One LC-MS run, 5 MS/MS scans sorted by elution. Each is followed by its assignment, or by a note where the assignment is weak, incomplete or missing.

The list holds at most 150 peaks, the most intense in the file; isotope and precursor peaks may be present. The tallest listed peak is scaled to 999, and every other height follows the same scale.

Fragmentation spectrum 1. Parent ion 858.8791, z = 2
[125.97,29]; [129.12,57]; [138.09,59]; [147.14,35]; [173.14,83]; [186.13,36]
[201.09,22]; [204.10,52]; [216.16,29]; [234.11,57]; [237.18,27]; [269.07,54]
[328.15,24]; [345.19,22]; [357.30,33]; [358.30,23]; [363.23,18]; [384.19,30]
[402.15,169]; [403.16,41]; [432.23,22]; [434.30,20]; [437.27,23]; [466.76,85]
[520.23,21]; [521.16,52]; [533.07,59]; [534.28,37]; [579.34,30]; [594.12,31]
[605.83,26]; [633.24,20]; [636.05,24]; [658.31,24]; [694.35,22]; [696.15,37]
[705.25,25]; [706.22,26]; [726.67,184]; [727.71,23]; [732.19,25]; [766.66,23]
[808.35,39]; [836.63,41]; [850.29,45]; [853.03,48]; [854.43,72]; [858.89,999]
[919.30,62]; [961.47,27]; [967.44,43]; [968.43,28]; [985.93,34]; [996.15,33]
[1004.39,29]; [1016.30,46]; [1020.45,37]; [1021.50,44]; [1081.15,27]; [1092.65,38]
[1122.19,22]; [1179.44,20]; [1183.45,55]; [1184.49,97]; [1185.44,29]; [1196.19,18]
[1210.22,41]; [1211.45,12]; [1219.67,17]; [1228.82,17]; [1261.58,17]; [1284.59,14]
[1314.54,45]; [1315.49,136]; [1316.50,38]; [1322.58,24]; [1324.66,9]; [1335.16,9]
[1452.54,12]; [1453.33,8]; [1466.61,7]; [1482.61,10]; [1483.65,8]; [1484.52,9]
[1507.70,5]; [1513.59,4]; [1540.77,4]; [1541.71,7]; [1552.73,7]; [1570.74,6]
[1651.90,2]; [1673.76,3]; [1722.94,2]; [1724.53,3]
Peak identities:
ion	m/z
y13++	726.67
b3	402.15
y12	1315.49
y11	1184.49
b4	533.07
y2	234.11
y1-H2O	129.12
y5	521.16
y10	1021.50
b3 isotope	403.16
y14++	808.35
y12 isotope	1316.50
b5	696.15
y1	147.14
b3-H2O	384.19
y11 isotope	1185.44
y10-NH3	1004.39
y2-H2O	216.16
a2	237.18
y12++	658.31
y3-H2O	345.19
y4	434.30
b10-NH3	1179.44
y3	363.23
y13	1452.54
b13-NH3	1466.61
b14-H2O	1552.73
b14	1570.74
Putative IDs:
1. TYHMYNADSISAQ[Deamidated]SK	0.99
Precursor mass error: -1.4 ppm
Share of listed intensity explained: 32%
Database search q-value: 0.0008

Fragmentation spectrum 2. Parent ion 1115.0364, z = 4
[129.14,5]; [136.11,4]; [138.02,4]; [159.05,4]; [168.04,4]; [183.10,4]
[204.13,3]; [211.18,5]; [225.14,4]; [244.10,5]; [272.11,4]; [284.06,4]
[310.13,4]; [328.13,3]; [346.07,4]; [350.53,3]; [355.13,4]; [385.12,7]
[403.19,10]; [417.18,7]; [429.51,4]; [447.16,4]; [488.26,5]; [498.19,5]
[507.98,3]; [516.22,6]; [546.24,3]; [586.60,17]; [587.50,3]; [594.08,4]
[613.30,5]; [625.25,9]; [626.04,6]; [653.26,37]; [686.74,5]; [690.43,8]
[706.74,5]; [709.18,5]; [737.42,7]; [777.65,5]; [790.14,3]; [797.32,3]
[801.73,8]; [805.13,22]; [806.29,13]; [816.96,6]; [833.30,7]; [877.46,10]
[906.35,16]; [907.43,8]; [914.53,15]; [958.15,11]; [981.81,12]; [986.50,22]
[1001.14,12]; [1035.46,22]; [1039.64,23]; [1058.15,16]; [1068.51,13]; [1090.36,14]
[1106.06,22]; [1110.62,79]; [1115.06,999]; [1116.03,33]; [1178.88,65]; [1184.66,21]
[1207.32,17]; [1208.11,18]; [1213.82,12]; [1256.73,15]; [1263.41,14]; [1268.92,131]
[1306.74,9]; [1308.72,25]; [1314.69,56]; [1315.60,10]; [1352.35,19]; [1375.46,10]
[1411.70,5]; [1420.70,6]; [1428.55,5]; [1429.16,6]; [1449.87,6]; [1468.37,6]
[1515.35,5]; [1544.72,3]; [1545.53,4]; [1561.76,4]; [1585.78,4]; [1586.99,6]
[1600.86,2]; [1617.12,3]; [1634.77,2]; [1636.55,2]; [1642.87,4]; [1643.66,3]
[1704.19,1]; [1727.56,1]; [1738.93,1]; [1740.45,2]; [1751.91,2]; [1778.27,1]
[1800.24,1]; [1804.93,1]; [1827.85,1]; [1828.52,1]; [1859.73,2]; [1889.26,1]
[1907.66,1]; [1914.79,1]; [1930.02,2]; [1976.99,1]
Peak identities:
ion	m/z
y34+++	1268.92
precursor-H2O++++	1110.62
b6	653.26
y19++	1039.64
y30+++	1106.06
y10	1035.46
b31+++	1184.66
y25++	1352.35
y11++	586.60
b32-H2O+++	1207.32
y9	906.35
b28+++	1058.15
y17++	914.53
y29+++	1068.51
y18++	958.15
b4	403.19
a6	625.25
y9 isotope	907.43
y7	690.43
b4-H2O	385.12
y14++	737.42
b5	516.22
y13++	686.74
y2-H2O	244.10
a5	488.26
b5-H2O	498.19
b29++	1642.87
imm(Y)	136.11
a2	159.05
b3-H2O	284.06
y5	546.24
y18	1914.79
Putative IDs:
1. VSDTIHPNNYLIRTEPEQGTLYSPEQTSLHESEGSLGNSR selected as M+1	0.50
2. VSDTIHPNNYLIRTEPEQ[Deamidated]GTLYSPEQTSLHESEGSLGNSR	0.25
Deamidation and a 13C precursor both add about 1 Da.

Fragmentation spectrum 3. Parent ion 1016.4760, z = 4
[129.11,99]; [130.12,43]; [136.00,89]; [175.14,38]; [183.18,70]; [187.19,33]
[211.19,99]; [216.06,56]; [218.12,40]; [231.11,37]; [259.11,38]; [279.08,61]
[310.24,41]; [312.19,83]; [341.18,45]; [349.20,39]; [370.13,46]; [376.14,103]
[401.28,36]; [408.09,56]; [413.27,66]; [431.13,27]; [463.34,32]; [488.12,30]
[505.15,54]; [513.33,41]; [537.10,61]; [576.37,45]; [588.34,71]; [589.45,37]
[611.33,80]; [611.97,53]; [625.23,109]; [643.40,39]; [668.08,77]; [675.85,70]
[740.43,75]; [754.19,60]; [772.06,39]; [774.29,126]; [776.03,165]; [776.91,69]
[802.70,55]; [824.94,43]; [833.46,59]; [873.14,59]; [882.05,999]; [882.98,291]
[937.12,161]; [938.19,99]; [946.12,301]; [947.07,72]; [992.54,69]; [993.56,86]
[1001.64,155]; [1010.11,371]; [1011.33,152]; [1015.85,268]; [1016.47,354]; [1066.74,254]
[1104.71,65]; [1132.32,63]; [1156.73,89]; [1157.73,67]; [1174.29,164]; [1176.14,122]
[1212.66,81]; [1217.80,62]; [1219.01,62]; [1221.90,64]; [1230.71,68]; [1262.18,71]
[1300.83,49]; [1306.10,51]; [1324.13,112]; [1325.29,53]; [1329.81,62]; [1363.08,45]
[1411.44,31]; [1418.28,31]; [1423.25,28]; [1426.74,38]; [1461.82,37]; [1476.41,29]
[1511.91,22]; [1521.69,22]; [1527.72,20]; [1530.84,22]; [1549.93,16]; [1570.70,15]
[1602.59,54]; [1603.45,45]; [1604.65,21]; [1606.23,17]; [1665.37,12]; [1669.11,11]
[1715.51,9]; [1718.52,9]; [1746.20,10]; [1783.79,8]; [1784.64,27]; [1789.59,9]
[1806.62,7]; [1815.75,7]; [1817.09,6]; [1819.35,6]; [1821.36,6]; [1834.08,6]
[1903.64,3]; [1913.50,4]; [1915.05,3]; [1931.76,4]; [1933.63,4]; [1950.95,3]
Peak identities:
ion	m/z
y16++	882.05
y18++	1010.11
y17++	946.12
y19++	1066.74
y14++	776.03
y21++	1174.29
y18-NH3++	1001.64
y32+++	1176.14
b12	1324.13
y31+++	1156.73
imm(Y)	136.00
y11++	611.33
y12++	675.85
y22++	1230.71
y7++	413.27
b4	537.10
y15++	833.46
b3	408.09
y9++	505.15
b12 isotope	1325.29
y6++	349.20
Putative IDs:
1. YDEEGGGEEDQDYDLSQLQQPDTVEPDAIKPVGIRR selected as M+1	0.85
Share of listed intensity explained: 41%

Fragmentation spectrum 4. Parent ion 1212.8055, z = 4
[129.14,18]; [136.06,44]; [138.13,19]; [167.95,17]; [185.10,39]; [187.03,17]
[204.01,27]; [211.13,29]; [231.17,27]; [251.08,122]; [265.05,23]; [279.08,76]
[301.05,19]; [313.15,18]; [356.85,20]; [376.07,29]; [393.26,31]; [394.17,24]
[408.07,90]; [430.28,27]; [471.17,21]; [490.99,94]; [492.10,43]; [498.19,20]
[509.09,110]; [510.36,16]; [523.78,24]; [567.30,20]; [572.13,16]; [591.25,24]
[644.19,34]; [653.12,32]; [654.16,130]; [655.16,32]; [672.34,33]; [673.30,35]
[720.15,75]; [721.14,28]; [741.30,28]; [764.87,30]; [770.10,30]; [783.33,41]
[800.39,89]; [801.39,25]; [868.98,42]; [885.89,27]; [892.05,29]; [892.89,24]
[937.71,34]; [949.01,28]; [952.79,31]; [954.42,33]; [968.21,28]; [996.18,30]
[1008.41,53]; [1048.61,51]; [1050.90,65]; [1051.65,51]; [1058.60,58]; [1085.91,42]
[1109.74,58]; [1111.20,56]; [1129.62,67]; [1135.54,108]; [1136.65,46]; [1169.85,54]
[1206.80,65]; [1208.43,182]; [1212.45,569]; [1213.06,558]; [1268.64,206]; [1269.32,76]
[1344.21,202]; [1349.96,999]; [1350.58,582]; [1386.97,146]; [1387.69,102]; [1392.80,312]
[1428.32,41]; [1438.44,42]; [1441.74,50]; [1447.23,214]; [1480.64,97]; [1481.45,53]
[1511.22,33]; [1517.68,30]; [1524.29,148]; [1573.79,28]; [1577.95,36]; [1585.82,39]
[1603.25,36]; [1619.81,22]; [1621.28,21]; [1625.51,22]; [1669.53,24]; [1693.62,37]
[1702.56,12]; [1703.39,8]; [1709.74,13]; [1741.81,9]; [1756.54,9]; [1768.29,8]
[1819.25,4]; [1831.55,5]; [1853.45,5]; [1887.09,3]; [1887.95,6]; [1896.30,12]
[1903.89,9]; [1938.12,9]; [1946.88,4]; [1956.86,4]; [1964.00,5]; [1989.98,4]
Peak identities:
ion	m/z
y34+++ or b33+++	1349.96
y35+++	1392.80
y32+++	1268.64
b5-H2O	654.16
a2	251.08
b4	509.09
y28+++ or b27+++	1135.54
y37+++	1480.64
b4-H2O	490.99
b3	408.07
b2	279.08
imm(Y)	136.06
y15++	868.98
y24++	1428.32
b6-NH3	783.33
b5	672.34
b5-H2O isotope	655.16
y4	430.28
y5	567.30
Putative IDs:
1. DYETYQPFPNSTRNYDESFFEDQVHHRPPASEYTMHLGLK selected as M+2	0.85
Share of listed intensity explained: 33%
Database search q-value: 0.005

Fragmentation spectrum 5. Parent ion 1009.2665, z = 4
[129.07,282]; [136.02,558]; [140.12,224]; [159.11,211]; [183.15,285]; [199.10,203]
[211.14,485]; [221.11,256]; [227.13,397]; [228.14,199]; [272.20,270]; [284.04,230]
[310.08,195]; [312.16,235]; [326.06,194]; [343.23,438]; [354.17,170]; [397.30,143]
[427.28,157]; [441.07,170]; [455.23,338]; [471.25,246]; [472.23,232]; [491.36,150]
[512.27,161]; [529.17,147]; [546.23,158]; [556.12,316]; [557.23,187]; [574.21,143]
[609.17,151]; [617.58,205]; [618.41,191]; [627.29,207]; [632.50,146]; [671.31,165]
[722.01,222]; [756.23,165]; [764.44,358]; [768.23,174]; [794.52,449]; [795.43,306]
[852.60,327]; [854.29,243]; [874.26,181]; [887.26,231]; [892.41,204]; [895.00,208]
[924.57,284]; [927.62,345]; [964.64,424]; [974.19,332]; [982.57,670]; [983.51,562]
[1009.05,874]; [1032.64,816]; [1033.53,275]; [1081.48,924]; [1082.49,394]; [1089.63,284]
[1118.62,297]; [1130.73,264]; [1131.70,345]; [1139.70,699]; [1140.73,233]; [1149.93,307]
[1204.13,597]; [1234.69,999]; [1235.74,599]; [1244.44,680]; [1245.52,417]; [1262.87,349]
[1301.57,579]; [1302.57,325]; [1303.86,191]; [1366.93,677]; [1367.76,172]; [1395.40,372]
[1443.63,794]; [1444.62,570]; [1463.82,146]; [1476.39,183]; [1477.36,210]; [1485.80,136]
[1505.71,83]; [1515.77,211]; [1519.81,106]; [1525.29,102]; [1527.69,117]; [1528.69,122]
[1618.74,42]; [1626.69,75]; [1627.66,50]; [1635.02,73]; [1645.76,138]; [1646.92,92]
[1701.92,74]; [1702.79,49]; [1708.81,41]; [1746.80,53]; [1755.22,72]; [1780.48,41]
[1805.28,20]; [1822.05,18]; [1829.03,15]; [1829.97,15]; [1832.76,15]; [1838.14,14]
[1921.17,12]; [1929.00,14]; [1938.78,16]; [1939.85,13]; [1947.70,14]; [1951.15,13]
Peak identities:
ion	m/z
y11	1234.69
b9	1081.48
b10	1244.44
y24++	1366.93
y11 isotope	1235.74
b11	1301.57
imm(Y)	136.02
y7	794.52
y3	343.23
b10 isotope	1245.52
b9 isotope	1082.49
b13++	764.44
b3	455.23
b11 isotope	1302.57
y19++	1089.63
y1-H2O	129.07
y4	471.25
y26++	1477.36
b7++ or a3	427.28
y13	1463.82
b13 isotope	1528.69
b13	1527.69
b26++	1505.71
b14	1626.69
b14 isotope	1627.66
Putative IDs:
1. KYYPTAEEVYGPEVETIVQ[Deamidated]EEDTQPLTEPIIKPVK	0.55
2. KYYPTAEEVYGPEVETIVQEEDTQPLTEPIIKPVK selected as M+1	0.25
Deamidation and a 13C precursor both add about 1 Da.

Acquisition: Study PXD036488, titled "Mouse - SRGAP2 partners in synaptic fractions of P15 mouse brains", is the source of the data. The sample is from Mus musculus. The proteins underwent trypsin digestion. MS instrument: Orbitrap Fusion | fragmentation: HCD. The fragment scans are low resolution (about ±0.5 m/z).